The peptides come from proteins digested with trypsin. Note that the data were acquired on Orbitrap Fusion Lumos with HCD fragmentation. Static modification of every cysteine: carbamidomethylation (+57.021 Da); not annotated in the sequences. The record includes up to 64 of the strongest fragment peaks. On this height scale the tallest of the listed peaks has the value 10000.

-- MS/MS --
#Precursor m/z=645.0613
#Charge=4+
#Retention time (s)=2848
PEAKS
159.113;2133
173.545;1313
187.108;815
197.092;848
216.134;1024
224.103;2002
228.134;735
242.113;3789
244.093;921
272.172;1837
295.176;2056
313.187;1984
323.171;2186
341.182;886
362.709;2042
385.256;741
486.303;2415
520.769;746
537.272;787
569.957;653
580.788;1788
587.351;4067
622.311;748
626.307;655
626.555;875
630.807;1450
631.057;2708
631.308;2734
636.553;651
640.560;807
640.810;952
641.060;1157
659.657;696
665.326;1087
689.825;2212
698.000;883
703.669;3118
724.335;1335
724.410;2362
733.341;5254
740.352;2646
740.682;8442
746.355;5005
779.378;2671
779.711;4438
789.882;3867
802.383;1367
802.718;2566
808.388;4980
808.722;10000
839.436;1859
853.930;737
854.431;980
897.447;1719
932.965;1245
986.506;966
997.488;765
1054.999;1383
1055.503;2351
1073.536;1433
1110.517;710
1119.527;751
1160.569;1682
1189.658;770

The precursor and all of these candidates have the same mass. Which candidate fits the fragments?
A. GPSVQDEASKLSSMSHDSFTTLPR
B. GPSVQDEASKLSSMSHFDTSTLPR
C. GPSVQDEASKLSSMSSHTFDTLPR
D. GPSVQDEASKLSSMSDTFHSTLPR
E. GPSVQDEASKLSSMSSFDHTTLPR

Answer: E

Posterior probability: 99%
Peak annotations: 159.113: SV-CO internal | 187.108: SV internal | 216.134: SK internal | 224.103: b3-H2O | 228.134: VQ internal | 242.113: b3 | 244.093: QD internal | 272.172: y2 | 313.187: a4 | 323.171: b4-H2O | 341.182: b4 | 362.709: y6++ | 385.256: y3 | 486.303: y4 | 537.272: y9++ | 580.788: y10++ | 587.351: y5 | 622.311: y17+++ | 630.807: y23++++ | 631.057: y23++++ M+1 | 631.308: y23++++ M+2 | 640.560: precursor-H2O++++ | 640.810: precursor-NH3++++ | 641.060: precursor-NH3++++ M+1 | 665.326: y18+++ | 689.825: y12++ | 703.669: y19+++ | 724.335: y13-H2O++ | 724.410: y6 | 733.341: y13++ | 746.355: y20+++ | 779.378: y21+++ | 779.711: y21+++ M+1 | 789.882: y14++ | 808.388: y22+++ | 808.722: y22+++ M+1 | 839.436: y7 | 853.930: y15++ | 854.431: y15++ M+1 | 897.447: y16++ | 932.965: y17++ | 986.506: y8 | 997.488: y18++ | 1054.999: y19++ | 1055.503: y19++ M+1 | 1073.536: y9 | 1110.517: y20-NH3++ | 1160.569: y10